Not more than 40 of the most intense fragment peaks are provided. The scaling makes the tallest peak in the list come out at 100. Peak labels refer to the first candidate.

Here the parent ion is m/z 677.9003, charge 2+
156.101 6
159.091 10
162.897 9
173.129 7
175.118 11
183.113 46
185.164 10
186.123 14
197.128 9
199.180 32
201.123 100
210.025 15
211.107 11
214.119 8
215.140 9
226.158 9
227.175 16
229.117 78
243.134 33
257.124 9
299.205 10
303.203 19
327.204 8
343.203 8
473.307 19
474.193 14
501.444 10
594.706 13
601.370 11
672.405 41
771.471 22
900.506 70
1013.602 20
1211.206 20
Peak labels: 303.203 (y3) | 473.307 (y5) | 601.370 (y6) | 672.405 (y7) | 771.471 (y8) | 900.506 (y9) | 1013.602 (y10) | 229.117 (b2) | 211.107 (b2-H2O) | 201.123 (a2) | 199.180 (int(LL-CO)) | 215.140 (int(LE-CO)) | 227.175 (int(LL)) | 243.134 (int(LE)) | 257.124 (int(AQG)) | 327.204 (int(GLGV))
What it could be: {"EVLLEVAQGLGVK": "almost certain"}
Modifications: none
Calculated monoisotopic mass: 1353.7868 Da
Error: -0.5 ppm
Explained intensity: 69%
Backbone bonds with an ion: 8 of 12
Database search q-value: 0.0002
Order not shown by the fragments: E1-V2, G9-L10, G11-K13

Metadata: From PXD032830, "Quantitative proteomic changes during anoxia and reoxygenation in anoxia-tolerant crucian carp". Conditions of this sample: organism: Carassius carassius. Digest: trypsin. Run on Q Exactive.